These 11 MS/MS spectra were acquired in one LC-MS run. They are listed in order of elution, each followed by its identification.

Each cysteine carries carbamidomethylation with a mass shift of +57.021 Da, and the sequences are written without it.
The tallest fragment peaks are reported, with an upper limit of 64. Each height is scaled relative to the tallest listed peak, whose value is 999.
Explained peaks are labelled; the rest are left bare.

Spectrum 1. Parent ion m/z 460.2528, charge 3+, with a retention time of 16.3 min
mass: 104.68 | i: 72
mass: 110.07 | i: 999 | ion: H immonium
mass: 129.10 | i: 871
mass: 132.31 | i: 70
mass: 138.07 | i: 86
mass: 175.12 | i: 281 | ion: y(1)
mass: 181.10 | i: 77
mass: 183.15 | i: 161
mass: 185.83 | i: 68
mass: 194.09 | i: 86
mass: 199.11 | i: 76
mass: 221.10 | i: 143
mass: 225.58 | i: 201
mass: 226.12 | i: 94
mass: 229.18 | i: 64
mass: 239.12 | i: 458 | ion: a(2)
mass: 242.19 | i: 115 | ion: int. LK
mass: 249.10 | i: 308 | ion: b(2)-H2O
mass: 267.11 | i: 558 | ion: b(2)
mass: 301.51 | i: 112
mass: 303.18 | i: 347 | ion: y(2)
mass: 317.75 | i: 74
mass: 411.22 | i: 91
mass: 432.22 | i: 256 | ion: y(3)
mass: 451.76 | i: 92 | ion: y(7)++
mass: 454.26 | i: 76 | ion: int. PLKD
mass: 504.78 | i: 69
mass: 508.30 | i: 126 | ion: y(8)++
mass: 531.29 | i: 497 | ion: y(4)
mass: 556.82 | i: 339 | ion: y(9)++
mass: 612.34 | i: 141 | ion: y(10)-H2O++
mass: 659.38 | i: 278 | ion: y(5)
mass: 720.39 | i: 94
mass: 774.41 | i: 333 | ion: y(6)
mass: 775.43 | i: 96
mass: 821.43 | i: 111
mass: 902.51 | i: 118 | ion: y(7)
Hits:
* HEPLKDKVEQR (confidence 0.99)

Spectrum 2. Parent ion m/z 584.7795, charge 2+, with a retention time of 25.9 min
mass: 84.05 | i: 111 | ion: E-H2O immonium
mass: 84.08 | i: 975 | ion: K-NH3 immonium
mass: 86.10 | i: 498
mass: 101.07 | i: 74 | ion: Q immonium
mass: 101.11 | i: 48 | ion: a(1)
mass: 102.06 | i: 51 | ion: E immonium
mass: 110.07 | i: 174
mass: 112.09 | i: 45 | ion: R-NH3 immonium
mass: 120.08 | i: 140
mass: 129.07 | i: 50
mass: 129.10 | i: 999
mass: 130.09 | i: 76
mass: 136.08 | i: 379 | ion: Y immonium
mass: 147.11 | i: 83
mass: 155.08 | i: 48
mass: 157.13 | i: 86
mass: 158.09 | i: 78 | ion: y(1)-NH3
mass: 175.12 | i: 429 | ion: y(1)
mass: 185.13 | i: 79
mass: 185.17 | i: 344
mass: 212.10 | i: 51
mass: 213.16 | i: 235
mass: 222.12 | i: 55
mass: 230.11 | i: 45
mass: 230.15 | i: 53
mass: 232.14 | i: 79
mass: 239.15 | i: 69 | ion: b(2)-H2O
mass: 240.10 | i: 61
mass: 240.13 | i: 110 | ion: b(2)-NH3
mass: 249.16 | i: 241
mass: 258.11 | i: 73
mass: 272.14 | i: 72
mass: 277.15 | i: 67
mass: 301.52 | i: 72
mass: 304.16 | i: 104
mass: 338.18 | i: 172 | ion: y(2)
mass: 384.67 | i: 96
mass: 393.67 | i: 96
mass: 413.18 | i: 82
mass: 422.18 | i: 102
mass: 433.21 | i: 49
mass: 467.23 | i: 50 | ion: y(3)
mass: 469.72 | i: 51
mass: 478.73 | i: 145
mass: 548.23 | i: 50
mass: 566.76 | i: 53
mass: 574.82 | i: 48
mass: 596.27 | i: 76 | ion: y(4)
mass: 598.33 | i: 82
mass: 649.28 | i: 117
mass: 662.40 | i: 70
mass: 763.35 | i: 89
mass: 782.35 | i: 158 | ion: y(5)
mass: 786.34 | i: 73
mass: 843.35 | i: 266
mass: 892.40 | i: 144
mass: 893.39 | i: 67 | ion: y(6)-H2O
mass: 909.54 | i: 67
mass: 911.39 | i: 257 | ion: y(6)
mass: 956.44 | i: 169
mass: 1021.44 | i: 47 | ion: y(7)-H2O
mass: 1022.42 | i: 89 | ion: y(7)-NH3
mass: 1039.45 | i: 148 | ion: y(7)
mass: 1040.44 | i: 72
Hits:
* KQEWEEYR with an M+1 precursor (confidence 0.90)

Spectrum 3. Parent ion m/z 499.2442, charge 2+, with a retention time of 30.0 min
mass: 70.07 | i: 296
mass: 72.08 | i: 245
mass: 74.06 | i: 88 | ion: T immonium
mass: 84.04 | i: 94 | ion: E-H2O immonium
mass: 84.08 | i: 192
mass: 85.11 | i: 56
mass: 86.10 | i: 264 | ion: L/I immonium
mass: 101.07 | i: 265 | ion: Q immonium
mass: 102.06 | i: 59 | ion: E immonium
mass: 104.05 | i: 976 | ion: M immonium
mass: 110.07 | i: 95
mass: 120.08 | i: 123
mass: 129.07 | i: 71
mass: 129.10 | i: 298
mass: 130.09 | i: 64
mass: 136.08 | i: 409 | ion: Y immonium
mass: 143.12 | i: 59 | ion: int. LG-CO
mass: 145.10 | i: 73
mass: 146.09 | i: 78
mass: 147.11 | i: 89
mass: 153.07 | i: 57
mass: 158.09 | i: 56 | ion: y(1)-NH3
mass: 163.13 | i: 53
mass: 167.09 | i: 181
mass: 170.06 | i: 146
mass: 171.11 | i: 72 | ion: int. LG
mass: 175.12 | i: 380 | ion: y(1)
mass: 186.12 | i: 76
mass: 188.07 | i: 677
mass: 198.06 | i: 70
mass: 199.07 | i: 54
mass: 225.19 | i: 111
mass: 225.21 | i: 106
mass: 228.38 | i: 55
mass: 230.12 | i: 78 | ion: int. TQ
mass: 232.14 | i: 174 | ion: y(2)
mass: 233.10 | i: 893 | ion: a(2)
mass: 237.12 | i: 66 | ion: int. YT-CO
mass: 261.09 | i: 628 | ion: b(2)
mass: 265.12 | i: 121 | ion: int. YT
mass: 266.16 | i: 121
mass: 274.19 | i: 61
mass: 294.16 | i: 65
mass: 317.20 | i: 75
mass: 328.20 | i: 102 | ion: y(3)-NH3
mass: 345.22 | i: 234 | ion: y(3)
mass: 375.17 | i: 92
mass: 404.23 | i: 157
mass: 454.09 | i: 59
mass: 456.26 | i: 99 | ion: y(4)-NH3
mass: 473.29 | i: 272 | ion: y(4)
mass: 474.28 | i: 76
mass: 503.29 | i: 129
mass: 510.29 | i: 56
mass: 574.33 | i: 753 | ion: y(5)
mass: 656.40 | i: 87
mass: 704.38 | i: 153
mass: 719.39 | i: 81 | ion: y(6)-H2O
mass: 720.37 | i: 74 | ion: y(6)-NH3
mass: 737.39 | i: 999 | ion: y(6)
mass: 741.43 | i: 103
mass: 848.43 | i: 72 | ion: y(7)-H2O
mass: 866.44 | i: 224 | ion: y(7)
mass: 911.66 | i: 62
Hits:
* MEYTQLGR (confidence 0.99)

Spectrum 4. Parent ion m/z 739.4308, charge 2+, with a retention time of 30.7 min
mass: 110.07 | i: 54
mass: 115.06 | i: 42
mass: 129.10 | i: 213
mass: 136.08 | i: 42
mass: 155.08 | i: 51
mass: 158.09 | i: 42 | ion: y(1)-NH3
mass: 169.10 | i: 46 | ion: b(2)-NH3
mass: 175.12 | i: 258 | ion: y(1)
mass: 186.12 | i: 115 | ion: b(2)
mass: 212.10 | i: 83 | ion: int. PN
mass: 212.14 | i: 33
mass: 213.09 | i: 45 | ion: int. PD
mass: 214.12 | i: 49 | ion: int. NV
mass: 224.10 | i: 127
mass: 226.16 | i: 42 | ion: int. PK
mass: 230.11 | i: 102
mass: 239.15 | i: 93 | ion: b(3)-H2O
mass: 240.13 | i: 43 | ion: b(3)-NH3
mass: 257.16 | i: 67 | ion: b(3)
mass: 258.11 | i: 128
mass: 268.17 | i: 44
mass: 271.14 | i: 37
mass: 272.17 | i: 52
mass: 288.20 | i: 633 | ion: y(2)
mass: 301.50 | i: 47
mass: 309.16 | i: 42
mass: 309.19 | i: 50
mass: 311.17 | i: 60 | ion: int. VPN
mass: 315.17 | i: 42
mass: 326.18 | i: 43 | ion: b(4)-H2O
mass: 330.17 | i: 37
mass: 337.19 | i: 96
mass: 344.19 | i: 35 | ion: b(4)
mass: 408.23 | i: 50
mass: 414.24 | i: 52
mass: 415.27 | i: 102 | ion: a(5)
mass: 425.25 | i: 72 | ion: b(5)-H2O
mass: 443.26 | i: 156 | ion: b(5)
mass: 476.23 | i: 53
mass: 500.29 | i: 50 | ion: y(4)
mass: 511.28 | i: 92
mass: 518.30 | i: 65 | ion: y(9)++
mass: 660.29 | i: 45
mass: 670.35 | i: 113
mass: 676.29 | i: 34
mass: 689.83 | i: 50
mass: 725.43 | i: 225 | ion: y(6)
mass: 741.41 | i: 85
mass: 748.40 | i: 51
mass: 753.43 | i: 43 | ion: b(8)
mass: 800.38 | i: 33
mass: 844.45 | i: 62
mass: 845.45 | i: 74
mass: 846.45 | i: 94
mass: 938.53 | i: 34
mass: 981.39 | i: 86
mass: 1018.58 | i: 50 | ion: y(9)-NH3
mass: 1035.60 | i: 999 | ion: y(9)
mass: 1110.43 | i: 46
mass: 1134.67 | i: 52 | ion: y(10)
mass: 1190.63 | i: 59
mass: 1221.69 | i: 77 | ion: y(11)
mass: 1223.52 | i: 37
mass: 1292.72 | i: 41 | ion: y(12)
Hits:
* GKASVPNVPKPDLR (confidence 0.99)

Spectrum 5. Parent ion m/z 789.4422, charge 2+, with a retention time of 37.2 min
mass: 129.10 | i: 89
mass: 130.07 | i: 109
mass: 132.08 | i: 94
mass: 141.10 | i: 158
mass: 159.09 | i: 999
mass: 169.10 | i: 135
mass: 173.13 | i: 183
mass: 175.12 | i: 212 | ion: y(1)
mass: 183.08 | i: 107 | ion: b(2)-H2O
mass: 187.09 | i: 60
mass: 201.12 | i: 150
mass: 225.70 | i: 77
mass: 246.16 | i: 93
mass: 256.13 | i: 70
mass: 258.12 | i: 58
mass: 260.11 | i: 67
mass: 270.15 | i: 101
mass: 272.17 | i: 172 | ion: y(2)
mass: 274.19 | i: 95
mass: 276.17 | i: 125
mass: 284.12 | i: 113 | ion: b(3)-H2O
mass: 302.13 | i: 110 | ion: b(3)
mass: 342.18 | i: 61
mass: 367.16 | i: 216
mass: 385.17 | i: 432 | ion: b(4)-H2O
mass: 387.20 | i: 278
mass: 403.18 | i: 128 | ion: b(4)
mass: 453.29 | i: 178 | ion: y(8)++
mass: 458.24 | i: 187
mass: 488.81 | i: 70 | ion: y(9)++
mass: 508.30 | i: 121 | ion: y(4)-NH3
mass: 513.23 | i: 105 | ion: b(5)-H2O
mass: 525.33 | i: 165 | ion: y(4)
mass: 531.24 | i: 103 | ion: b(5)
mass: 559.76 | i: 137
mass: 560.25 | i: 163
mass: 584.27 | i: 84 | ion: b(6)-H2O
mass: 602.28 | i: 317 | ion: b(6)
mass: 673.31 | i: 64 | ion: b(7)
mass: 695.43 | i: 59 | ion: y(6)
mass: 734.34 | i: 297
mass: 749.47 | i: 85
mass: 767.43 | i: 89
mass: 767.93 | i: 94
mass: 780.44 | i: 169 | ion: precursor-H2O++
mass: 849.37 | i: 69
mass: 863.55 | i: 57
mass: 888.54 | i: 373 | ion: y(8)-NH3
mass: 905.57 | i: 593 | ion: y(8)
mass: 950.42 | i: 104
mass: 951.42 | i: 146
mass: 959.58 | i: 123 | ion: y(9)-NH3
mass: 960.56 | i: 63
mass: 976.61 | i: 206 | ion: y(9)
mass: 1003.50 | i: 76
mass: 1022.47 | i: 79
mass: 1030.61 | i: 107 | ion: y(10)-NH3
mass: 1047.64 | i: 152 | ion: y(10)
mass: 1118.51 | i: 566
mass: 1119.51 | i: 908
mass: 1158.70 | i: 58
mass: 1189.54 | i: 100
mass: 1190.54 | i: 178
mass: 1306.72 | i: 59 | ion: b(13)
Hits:
* [Acetyl]-SATTQAAPIAVPRPR (confidence 0.99)

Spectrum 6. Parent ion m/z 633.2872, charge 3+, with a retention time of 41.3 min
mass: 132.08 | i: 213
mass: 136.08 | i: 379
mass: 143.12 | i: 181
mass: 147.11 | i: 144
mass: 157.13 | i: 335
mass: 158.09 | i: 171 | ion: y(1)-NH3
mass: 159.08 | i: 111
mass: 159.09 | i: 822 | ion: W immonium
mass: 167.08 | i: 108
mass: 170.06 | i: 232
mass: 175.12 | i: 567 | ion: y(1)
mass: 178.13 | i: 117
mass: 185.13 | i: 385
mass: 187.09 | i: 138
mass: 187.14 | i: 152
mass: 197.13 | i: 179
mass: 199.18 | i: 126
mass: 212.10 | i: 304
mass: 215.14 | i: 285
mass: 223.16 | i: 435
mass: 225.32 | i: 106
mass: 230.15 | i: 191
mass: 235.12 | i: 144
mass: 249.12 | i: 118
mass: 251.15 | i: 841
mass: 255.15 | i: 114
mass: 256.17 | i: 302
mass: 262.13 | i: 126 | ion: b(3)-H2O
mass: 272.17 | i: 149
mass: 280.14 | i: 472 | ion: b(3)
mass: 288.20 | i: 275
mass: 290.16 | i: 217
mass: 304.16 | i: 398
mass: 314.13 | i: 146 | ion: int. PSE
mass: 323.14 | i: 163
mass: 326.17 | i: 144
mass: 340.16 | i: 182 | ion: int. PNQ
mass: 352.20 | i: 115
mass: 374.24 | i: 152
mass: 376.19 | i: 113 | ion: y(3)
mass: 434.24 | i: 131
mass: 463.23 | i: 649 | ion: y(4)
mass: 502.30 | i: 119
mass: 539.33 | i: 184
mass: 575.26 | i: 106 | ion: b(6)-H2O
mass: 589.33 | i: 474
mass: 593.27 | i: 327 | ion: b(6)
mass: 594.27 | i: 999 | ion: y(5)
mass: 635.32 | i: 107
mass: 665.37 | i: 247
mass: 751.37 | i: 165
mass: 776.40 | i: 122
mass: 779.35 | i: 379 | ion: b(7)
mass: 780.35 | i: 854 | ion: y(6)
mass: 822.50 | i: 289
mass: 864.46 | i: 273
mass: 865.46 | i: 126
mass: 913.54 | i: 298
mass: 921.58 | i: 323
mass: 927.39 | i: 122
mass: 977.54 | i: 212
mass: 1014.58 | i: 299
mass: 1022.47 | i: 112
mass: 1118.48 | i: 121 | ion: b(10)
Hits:
* AAHPSEWPNQWMSNSR (confidence 0.99)

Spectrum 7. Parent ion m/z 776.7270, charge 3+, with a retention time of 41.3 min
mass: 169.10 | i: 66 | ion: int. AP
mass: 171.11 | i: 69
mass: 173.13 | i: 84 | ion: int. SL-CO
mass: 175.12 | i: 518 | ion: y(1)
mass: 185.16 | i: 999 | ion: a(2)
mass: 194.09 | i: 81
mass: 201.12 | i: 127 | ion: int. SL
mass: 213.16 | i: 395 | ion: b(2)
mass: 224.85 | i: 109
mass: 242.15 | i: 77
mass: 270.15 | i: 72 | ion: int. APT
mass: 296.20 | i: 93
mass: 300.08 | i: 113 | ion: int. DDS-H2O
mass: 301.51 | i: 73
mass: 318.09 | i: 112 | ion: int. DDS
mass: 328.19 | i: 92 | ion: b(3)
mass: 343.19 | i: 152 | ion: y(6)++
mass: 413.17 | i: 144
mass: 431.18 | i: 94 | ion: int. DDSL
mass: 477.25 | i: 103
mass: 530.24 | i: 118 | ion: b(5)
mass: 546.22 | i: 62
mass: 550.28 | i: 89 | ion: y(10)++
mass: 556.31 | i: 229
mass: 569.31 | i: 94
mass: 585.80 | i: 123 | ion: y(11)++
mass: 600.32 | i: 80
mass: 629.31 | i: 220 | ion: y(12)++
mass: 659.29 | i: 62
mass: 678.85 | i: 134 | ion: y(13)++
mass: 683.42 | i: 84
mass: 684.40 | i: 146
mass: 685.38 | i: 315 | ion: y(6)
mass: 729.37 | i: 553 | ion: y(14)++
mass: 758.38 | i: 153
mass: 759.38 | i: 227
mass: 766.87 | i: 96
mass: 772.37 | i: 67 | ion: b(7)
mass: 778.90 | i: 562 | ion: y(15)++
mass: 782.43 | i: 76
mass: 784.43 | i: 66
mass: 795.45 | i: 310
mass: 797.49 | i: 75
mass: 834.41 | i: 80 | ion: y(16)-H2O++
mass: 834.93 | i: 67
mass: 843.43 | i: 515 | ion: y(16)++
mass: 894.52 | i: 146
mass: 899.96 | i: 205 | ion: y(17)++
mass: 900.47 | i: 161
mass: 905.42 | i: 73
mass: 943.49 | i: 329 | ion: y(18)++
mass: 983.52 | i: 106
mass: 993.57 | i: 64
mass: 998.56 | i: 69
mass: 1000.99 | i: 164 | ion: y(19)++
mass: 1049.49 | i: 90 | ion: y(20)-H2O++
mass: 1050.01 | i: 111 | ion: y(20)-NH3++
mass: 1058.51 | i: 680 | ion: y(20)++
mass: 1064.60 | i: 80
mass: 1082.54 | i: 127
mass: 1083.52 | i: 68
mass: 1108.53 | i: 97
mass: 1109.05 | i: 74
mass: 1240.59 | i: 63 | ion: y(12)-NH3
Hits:
* LVDDSLEVTVSAPTTDGRAPER (confidence 0.99)

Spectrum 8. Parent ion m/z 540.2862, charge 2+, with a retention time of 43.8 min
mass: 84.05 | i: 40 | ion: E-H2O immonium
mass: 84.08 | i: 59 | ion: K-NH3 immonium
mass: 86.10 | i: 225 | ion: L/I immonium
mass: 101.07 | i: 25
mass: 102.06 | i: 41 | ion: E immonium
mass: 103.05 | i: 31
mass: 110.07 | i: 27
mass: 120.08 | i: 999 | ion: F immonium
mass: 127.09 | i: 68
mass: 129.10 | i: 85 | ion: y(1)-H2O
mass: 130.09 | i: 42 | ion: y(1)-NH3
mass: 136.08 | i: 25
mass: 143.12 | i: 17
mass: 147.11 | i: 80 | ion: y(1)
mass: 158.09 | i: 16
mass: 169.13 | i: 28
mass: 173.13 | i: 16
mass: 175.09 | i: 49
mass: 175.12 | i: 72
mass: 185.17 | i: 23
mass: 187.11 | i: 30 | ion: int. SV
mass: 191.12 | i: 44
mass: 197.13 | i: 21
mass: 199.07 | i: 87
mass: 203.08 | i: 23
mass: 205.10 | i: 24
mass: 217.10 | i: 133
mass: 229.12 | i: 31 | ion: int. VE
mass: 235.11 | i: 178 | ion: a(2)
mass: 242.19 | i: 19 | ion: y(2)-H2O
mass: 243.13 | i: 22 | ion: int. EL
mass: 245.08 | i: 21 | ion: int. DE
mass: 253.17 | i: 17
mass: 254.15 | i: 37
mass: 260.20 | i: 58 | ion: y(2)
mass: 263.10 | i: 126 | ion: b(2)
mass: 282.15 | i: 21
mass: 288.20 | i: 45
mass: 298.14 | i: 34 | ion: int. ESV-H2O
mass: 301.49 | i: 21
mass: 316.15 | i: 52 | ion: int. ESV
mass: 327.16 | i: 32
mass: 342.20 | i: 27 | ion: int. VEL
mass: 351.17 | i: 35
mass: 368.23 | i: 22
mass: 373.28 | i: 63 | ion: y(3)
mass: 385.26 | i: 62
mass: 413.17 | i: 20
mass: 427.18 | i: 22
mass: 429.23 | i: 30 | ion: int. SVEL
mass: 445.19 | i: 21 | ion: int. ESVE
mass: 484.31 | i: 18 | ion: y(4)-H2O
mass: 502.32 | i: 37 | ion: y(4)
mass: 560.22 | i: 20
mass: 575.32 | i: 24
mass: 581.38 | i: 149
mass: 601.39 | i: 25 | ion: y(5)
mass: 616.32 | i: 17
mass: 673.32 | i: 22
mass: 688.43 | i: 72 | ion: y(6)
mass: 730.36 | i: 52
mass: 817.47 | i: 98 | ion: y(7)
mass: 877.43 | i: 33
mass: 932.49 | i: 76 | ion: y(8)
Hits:
* FDESVELLK (confidence 0.99)

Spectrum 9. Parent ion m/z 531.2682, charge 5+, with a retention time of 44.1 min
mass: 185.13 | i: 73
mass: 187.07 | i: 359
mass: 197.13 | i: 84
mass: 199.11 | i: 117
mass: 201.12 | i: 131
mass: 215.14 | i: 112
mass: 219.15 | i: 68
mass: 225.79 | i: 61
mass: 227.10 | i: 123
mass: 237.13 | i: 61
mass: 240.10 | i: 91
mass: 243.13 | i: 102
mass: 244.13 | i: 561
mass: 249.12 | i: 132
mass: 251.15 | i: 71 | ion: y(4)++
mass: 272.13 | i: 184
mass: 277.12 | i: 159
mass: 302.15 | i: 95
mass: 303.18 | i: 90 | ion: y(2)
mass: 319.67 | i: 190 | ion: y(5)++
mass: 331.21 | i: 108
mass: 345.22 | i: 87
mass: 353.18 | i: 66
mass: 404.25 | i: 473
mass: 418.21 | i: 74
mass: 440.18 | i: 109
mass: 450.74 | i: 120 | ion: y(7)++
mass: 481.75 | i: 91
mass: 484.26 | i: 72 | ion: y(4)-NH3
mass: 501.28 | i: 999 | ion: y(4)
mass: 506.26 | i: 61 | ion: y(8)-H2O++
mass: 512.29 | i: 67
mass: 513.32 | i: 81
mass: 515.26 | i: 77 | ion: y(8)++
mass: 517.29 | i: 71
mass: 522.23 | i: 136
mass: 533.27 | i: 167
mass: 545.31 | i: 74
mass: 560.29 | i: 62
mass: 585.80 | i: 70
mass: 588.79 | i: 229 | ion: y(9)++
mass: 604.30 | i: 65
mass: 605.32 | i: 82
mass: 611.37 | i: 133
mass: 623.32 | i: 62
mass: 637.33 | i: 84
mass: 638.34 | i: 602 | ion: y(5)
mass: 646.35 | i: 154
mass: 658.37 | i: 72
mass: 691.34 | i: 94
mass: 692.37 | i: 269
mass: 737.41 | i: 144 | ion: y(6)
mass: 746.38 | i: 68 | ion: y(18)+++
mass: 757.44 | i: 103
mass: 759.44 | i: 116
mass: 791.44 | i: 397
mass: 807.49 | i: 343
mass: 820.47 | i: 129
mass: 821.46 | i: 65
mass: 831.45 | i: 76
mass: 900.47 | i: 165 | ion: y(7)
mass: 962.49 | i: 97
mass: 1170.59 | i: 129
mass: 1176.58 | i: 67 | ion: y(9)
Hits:
* GTGEAPELHKEDLVFEYVHPTQR (confidence 0.90)
Probably co-isolated: MGILLTEGAR (2+, m/z 530.80): 302.15: b(3), 533.27: y(5), 646.35: y(6), 759.44: y(7)

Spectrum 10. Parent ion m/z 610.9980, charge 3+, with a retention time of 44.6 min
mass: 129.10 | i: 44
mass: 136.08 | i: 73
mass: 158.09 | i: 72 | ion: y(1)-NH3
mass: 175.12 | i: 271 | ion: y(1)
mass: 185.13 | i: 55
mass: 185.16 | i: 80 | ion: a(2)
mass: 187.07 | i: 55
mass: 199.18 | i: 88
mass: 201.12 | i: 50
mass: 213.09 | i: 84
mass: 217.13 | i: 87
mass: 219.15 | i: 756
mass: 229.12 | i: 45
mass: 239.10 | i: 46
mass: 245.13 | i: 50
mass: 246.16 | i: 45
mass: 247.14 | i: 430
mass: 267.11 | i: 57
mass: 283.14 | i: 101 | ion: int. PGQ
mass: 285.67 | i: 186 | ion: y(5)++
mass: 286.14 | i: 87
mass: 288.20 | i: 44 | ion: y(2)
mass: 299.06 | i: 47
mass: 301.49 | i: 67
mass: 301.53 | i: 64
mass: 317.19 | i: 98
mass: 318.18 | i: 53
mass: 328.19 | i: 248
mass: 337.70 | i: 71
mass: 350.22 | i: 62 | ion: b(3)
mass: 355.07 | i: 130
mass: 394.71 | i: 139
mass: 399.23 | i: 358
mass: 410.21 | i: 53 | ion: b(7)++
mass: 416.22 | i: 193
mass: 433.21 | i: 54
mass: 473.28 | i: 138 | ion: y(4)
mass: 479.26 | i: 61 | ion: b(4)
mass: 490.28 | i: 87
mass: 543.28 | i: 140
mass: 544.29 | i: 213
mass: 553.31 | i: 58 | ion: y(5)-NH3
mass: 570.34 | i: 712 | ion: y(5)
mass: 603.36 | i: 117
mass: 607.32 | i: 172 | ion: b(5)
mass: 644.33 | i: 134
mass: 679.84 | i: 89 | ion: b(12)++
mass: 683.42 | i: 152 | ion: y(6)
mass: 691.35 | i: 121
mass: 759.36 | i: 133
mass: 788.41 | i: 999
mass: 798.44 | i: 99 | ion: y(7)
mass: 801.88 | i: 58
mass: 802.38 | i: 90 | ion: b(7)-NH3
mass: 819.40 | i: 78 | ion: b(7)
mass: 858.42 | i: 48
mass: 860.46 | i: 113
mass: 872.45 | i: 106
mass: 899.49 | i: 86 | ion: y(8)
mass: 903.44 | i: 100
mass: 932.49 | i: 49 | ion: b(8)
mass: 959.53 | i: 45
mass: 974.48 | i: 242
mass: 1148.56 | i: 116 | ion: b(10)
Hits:
* IVHEQPDLTDLPGQLR (confidence 0.99)

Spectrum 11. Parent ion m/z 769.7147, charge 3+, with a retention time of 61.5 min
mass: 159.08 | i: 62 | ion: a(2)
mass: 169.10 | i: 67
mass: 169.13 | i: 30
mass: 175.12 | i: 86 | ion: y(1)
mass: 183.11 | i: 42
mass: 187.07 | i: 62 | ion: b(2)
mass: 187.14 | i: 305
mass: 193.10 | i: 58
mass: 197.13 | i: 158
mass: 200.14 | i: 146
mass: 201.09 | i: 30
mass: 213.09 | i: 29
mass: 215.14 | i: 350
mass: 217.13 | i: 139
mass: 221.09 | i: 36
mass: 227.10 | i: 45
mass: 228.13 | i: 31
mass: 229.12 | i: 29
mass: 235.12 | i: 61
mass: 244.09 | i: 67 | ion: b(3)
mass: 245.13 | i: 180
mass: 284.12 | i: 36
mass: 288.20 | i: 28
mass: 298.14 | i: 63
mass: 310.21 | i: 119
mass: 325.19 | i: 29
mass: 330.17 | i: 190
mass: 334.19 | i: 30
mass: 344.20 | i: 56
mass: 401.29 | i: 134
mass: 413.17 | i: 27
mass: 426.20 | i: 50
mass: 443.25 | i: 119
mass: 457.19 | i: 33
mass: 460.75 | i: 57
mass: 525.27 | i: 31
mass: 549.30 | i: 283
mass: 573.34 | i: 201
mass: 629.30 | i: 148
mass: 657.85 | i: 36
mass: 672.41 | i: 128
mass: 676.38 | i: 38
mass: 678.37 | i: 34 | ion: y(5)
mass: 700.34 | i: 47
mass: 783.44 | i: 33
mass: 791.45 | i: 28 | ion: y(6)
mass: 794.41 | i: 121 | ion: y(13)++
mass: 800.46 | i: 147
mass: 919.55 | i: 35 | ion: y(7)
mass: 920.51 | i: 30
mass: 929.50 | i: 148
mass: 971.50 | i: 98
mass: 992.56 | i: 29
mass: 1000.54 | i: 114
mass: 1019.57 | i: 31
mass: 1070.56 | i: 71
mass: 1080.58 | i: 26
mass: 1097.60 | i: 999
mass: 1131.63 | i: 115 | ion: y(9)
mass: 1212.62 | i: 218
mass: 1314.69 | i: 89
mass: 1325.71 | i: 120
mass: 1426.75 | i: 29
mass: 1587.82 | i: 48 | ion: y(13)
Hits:
* DAGYEALPETEPDKLGIWFR (confidence 0.90)

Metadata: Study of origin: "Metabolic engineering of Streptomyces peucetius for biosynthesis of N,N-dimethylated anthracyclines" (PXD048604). Source organism: Streptomyces peucetius subsp. caesius. The industrial Streptomyces peucetius strain G001 was engineered with aclarubicin and rhodomycin pathway genes and a dnrS deletion to produce N,N-dimethylated anthracyclines. Label-free quantitative proteomics of the engineered strain MAG304, grown in E1 medium and harvested after 2, 3 or 4 days, was used to check whether the P450 DoxA is abundant enough. The proteins had been digested by trypsin. The instrument was Q Exactive HF, and the fragmentation method was HCD.